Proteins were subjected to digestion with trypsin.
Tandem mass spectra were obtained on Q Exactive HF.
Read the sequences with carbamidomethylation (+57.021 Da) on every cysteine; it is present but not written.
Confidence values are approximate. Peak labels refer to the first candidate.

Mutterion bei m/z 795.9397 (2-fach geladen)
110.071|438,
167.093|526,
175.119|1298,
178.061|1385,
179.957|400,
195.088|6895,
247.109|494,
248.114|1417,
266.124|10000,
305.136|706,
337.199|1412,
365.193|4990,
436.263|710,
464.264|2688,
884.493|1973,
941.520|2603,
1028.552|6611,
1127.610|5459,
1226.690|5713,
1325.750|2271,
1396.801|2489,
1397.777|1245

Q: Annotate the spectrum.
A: immonium H at 110.07; a2 at 167.09; y1 at 175.12; b2 at 195.09; b3-H2O at 248.11; b3 at 266.12; a4 at 337.20; b4 at 365.19; b5 at 464.26; y9 at 884.49; y10 at 941.52; y11 at 1028.55; y12 at 1127.61; y13 at 1226.69; y14 at 1325.75; y15 at 1396.80

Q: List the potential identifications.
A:
1. GHAVVVSGPALQTGAAR 99%

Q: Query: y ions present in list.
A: y1, y9, y10, y11, y12, y13, y14 and y15.

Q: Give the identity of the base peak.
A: The peak at m/z 266.124 comes from b3, that is, the first 3 residues (GHA), charge 1+.